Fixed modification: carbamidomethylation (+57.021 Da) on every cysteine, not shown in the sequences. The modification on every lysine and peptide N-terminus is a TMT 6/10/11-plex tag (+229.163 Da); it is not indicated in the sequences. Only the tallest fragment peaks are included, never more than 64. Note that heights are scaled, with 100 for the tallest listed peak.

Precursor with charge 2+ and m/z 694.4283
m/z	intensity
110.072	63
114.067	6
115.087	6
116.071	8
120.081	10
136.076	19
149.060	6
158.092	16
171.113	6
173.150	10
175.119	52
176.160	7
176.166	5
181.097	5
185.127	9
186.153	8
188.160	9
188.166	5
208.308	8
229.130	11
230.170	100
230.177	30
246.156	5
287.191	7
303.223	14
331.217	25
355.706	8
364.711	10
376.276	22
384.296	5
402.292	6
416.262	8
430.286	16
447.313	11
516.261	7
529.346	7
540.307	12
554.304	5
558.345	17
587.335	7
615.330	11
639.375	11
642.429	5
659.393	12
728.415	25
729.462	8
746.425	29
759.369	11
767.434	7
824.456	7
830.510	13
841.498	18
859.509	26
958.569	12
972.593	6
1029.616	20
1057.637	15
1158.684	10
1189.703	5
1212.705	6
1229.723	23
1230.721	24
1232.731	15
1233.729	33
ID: TVQTSLLGLAR [99%]
Elemental formula: C58[13C]4H111N16[15N]O18
Theoretical neutral mass: 1386.8398 Da
Precursor mass error: +1.7 ppm
Share of listed intensity explained: 50%
Bond coverage: 10 of 10
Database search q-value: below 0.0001
Organism: Homo sapiens
Measured neutral mass: 1386.842 Da
What each peak is:
110.072	63	?
114.067	6	?
115.087	6	?
116.071	8	?
120.081	10	?
136.076	19	?
149.060	6	?
158.092	16	y(1)-NH3+
171.113	6	?
173.150	10	?
175.119	52	y(1)+
176.160	7	?
176.166	5	?
181.097	5	?
185.127	9	?
186.153	8	?
188.160	9	?
188.166	5	?
208.308	8	?
229.130	11	y(2)-NH3+
230.170	100	intact tag
230.177	30	?
246.156	5	y(2)+
287.191	7	?
303.223	14	a(1)+
331.217	25	b(1)+
355.706	8	?
364.711	10	?
376.276	22	?
384.296	5	?
402.292	6	a(2)+
416.262	8	y(4)+
430.286	16	b(2)+
447.313	11	?
516.261	7	?
529.346	7	y(5)+
540.307	12	?
554.304	5	?
558.345	17	b(3)+
587.335	7	?
615.330	11	?
639.375	11	?
642.429	5	y(6)+
659.393	12	b(4)+
728.415	25	b(5)-H2O+
729.462	8	y(7)+
746.425	29	b(5)+
759.369	11	?
767.434	7	?
824.456	7	?
830.510	13	y(8)+
841.498	18	b(6)-H2O+
859.509	26	b(6)+
958.569	12	y(9)+
972.593	6	b(7)+
1029.616	20	b(8)+
1057.637	15	y(10)+
1158.684	10	?
1189.703	5	?
1212.705	6	?
1229.723	23	?
1230.721	24	?
1232.731	15	?
1233.729	33	?

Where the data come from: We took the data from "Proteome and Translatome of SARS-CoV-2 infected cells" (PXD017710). Organism: Homo sapiens. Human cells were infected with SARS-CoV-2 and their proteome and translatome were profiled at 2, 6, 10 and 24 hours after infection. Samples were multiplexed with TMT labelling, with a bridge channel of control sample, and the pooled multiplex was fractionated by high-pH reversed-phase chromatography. Recorded for this sample: run type: fraction series; material: cells; fraction: 7. The peptides come from proteins digested with trypsin. Instrument and fragmentation method: Q Exactive HF, HCD.